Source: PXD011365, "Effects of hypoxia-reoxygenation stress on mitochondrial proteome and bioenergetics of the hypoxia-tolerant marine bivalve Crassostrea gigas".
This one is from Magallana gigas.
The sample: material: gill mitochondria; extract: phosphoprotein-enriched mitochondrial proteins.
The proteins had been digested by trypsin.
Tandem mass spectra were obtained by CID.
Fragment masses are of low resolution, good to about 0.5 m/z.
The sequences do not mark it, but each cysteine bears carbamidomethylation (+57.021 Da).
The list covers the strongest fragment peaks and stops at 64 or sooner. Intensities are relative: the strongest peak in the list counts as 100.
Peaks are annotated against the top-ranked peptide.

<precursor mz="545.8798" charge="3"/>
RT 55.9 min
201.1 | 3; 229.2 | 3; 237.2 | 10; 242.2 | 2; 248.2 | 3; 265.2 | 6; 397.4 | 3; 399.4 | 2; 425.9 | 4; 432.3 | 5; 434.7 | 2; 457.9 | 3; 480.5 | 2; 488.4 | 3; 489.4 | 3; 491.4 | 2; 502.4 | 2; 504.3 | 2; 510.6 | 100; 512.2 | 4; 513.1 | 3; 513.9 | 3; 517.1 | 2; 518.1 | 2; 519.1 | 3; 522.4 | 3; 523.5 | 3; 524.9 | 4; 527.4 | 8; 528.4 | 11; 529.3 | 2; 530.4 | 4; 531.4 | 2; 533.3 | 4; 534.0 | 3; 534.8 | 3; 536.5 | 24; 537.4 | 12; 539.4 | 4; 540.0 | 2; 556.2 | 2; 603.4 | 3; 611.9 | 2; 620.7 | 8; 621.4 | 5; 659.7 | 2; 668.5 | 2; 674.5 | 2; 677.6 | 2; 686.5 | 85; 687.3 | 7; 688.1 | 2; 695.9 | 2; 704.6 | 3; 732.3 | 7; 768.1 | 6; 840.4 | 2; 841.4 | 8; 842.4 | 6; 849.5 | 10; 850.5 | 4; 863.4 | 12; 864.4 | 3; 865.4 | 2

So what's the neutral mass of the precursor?
1634.618 Da, found by subtracting 1.00728 from the m/z and multiplying the difference by 3.

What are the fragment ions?
530.4 -> y4; 686.5 -> y10²⁺; 265.2 -> b2 +TY; 237.2 -> a2

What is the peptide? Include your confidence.
TYMEECYEMHSR (99%)

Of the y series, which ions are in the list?
y4 and y10.

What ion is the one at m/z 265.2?
m/z 265.2 is identified as b2, representing the first 2 residues (TY), charge 1+.

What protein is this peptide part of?
C2 domain-containing protein (A0A8W8J0S9), residues 1003 to 1014; the same sequence is also encoded elsewhere (other genes: 3).